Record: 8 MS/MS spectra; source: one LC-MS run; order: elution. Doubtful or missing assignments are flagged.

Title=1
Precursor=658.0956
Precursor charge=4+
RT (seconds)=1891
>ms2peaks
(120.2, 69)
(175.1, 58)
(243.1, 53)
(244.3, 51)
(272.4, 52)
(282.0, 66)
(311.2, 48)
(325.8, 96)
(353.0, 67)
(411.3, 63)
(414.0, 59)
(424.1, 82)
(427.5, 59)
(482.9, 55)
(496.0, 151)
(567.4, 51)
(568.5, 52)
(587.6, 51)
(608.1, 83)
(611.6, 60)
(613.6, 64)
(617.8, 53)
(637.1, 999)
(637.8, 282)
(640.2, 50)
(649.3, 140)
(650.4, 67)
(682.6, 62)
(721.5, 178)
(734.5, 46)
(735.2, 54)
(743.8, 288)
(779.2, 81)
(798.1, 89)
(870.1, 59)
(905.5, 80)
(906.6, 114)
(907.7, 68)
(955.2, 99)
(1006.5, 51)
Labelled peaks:
ion	m/z
y1	175.1
b2	243.1
b7^2+	325.8
b4	411.3
y14^3+	496.0
y19^3+	637.1
b8	721.5
y14^2+	743.8
y15^2+	779.2
y18^2+	906.6
y19^2+	955.2
Peptide call: [+43.0058]-KAPAPAAAPPSAAPYGTNPGEGRPGKR (0.25); K[+43.0058]APAPAAAPPSAAPYGTNPGEGRPGKR (0.10)
The fragments leave the site open.

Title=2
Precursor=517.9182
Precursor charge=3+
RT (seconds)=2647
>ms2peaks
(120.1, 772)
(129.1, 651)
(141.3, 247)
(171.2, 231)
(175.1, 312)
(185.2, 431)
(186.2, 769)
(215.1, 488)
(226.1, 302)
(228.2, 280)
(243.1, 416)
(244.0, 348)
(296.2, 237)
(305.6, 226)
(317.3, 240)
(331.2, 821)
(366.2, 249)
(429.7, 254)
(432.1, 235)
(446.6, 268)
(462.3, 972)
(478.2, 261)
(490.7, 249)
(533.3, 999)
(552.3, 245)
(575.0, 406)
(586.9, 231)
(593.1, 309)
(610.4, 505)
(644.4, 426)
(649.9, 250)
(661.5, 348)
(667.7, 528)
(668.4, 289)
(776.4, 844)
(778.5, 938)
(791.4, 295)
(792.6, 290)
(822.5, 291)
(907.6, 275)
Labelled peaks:
ion	m/z
immonium F	120.1
y1	175.1
b1	186.2
y3 or y6^2+	331.2
b7^2+	446.6
y4	462.3
y5	533.3
y7 or b6	776.4
Peptide call: [+57.0215]-KMPQSFDQAMGVR (0.65)

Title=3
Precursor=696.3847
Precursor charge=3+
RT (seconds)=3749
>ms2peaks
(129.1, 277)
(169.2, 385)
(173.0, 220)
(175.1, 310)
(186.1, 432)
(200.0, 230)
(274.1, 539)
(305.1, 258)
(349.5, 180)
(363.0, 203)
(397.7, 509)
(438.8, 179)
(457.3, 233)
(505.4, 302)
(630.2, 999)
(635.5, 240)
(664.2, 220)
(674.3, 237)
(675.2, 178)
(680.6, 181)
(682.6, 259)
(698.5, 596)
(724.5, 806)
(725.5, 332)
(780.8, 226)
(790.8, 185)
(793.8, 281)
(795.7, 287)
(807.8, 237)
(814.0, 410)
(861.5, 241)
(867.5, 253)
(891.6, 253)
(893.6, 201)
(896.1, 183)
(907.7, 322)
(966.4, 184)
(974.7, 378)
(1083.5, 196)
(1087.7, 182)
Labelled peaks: none
Peptide call: no reliable match

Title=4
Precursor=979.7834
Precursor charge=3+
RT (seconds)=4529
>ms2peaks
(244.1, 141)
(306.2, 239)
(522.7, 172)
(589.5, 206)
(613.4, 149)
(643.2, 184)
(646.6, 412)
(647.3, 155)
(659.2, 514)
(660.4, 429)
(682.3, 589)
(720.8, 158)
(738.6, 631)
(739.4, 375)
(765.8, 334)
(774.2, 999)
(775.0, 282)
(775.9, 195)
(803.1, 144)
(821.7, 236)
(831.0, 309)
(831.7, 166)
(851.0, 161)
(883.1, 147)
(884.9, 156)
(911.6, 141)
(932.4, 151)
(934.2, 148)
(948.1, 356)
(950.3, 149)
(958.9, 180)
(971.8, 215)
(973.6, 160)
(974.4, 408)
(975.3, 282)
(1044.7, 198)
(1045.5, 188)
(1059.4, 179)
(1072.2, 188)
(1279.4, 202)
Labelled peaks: none
Peptide call: no confident match

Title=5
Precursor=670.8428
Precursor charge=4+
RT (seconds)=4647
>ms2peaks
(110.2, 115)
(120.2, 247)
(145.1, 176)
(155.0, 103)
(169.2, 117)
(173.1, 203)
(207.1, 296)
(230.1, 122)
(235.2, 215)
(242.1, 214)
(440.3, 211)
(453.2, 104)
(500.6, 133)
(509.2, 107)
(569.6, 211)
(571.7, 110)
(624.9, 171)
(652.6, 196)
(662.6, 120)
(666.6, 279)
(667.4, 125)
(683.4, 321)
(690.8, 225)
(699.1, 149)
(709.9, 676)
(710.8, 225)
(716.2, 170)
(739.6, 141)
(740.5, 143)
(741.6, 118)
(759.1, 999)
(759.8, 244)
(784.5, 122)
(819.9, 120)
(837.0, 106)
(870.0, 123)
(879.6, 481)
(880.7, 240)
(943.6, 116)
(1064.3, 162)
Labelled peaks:
ion	m/z
immonium H	110.2
immonium F	120.2
a2	145.1
b2	173.1
b3-H2O	242.1
y8^2+	440.3
y18^3+	652.6
y6	683.4
y19^3+	690.8
y20^3+	709.9
y13^2+	716.2
y21^3+	759.1
y14^2+	784.5
y15^2+	819.9
y23^3+	837.0
y16^2+	870.0
y8	879.6
y8 M+1	880.7
y20^2+	1064.3
Peptide call: ATSFFGN[+0.9840]GC[+57.0215]VAHVPFAHPVGPLLQR (0.95)

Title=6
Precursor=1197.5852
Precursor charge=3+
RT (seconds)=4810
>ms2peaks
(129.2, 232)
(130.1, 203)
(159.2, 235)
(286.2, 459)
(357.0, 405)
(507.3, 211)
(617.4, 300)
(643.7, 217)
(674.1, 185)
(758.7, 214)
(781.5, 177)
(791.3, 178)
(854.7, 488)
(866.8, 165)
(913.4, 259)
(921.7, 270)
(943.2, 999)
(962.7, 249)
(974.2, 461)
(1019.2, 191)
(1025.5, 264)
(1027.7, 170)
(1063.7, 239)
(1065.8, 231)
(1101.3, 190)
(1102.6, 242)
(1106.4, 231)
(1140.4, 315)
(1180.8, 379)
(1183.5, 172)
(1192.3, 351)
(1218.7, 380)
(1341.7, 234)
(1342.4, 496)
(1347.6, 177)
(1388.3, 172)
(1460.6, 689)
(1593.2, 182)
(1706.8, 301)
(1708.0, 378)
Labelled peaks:
ion	m/z
y1-H2O	129.2
b2	286.2
b3	357.0
y5	617.4
b16^2+	943.2
y26^3+	974.2
b19^2+	1063.7
y30^3+	1102.6
y31^3+	1140.4
y22^2+	1218.7
y24^2+	1347.6
y26^2+	1460.6
b29-H2O^2+ or b29-NH3^2+	1593.2
y16	1706.8
y16 M+1	1708.0
Peptide call: [+43.0058]-EIALSDPKEEPVRVYDPSGPYTETDAAIDLEK (0.40)

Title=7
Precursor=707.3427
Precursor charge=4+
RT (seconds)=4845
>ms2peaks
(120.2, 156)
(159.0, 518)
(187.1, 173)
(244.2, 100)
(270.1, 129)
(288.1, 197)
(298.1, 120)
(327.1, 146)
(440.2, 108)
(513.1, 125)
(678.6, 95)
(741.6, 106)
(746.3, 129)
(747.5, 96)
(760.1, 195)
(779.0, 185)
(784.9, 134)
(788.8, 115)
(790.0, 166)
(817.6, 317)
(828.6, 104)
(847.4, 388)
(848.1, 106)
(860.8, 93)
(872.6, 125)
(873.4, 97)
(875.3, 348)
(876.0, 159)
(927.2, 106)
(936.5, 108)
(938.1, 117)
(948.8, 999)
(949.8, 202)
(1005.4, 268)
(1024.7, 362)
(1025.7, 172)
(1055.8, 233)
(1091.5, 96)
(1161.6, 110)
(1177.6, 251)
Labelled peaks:
ion	m/z
immonium F	120.2
b3-H2O or y2-H2O	270.1
y2 or b3	288.1
y4-H2O	440.2
y9^2+	513.1
y12^2+	678.6
y13^2+	760.1
y14^2+	817.6
y7	828.6
y22^3+ or b23^3+	847.4
y15^2+	875.3
y16^2+	948.8
y17^2+	1005.4
y9	1024.7
y9 M+1	1025.7
y19^2+	1091.5
y10	1161.6
y21^2+	1177.6
Peptide call: TGEWN[+0.9840]GATIFDDYGHHPVEIQAVLR (0.70)

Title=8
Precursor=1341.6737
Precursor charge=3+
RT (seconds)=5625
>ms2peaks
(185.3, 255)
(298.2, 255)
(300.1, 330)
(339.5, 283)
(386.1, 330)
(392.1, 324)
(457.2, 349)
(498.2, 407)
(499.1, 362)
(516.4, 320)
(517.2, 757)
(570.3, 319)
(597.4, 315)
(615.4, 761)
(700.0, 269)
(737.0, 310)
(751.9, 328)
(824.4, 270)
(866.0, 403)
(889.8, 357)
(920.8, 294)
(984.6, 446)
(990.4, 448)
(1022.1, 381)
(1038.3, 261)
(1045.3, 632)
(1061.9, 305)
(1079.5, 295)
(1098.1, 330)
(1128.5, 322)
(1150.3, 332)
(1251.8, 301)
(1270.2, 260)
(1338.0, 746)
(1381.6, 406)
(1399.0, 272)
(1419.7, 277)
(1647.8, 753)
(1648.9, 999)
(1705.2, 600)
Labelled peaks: none
Peptide call: unidentified

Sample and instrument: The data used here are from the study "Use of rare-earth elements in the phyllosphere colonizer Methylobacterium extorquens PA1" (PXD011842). The sample was sourced from Methylorubrum extorquens PA1. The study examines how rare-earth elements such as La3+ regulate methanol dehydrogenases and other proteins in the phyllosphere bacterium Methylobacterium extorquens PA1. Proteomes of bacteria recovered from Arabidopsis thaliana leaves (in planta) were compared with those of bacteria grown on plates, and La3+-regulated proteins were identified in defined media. Conditions of this sample: strain: PA1; material: bacterial cells. Digested with trypsin. Mass spectrometer Orbitrap Fusion, fragmentation HCD. Fragments were measured at unit resolution, so match them within 0.5 m/z.